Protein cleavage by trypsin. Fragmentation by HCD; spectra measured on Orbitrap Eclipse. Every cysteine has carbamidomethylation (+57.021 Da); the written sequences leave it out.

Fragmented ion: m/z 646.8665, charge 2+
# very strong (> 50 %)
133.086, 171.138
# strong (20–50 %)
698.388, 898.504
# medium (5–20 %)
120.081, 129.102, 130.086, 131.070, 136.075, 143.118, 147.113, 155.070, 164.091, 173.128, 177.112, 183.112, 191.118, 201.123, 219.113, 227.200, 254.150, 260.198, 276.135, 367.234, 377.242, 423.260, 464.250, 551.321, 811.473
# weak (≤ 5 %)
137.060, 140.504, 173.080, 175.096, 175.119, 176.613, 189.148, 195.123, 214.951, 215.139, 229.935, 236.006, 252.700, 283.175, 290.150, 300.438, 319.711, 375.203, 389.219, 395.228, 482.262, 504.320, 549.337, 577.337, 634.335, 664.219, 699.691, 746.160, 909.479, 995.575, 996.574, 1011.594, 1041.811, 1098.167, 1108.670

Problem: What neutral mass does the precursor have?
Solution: 1291.718 Da, calculated as (m/z − 1.00728) × 2.

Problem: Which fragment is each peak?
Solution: 147.113 -> y1 +K, 260.198 -> y2 +L, 423.260 -> y3 +Y, 551.321 -> y4 +Q, 698.388 -> y5 +F, 811.473 -> y6 +L, 898.504 -> y7 +S, 1011.594 -> y8 +L, 395.228 -> b4, 482.262 -> b5 +S, 129.102 -> y1-H2O, 130.086 -> y1-NH3, 464.250 -> b5-H2O, 577.337 -> b6-H2O, 254.150 -> a3, 367.234 -> a4, 389.219 -> int. LFQ, 120.081 -> Imm-F, 136.075 -> Imm-Y

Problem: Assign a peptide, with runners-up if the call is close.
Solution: [-17.0265]-QGLLSLFQYLK, 99%

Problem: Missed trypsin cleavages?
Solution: No site was missed.

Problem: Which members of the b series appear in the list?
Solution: b4 and b5.